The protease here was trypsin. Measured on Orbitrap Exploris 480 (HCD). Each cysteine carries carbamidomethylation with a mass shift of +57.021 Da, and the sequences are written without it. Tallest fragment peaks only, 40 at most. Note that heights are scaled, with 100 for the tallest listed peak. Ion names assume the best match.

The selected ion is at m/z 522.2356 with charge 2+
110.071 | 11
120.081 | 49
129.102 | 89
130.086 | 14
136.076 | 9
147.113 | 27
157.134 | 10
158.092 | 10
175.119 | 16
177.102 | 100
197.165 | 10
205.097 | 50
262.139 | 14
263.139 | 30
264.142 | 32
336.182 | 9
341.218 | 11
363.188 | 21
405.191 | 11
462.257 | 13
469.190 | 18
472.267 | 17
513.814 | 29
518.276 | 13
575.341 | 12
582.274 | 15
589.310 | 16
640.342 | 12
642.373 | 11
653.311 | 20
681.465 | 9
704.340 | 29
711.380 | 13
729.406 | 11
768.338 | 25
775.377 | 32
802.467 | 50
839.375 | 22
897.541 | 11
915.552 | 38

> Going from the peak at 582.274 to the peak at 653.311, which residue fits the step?
Gap: 71.037 | Match: alanine (A) | Residue mass: 71.037

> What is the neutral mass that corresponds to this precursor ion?
Evaluating 2 × (m/z − 1.00728) gives 1042.457 Da.

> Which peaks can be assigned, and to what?
immonium F = 120.081, y1-17 = 158.092, y1 = 175.119, a2 = 177.102, b2 = 205.097, y3-64 = 405.191, y3 = 469.190, y4-64 = 518.276, y4 = 582.274, y5-64 = 589.310, y5 = 653.311, y6-64 = 704.340, y6 = 768.338, y7-64 = 775.377, y7 = 839.375

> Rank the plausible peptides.
GFADAIM[Oxidation]M[Oxidation]R
Reliability: 99%
Runners-up: none
Likely co-fragmented peptide: KLNLLVTDK (2+), giving y1 = 147.113, y2 = 262.139, y3 = 363.188, y4 = 462.257, y5 = 575.341, b6 = 681.465, y7 = 802.467, b8 = 897.541, y8 = 915.552